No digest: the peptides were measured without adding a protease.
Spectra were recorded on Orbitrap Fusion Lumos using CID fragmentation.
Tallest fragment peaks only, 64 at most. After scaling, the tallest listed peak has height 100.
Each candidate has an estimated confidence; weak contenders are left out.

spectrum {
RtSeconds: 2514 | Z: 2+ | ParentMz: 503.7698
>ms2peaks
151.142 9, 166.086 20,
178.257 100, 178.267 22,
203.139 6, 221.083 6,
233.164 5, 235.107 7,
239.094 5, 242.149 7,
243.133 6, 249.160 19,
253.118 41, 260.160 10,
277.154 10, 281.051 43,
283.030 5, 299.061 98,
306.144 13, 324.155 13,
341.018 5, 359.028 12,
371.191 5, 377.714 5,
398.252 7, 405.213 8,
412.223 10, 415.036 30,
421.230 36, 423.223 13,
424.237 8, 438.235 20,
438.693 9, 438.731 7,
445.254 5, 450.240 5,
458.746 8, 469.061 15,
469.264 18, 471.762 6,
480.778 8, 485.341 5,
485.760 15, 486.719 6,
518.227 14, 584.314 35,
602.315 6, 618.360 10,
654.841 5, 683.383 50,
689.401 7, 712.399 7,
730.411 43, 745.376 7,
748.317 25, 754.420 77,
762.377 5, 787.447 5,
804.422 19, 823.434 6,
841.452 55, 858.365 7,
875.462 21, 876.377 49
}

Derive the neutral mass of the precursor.
In daltons, 1005.525, from (m/z − 1.00728) × 2.

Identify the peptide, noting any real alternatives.
- RQLGEVASF - confident, 99%

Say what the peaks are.
754.42 [b7] | 841.45 [b8] | 683.38 [b6] | 253.12 [y2] | 421.23 [b8++] | 584.31 [b5] | 166.09 [y1] | 306.14 [y3-H2O] | 423.22 [y4] | 324.16 [y3] | 412.22 [b8-H2O++] | 405.21 [y4-H2O] | 235.11 [y2-H2O] | 398.25 [b3] | 823.43 [b8-H2O] | 377.71 [b7++]

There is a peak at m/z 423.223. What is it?
m/z: 423.223 | Ion: y4 | Description: the last 4 residues (VASF), charge 1+

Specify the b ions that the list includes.
b3, b5, b6, b7 and b8.

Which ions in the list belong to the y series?
y1, y2, y3 and y4.

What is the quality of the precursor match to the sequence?
The m/z calculates to 503.7694, so the error is +0.7 ppm.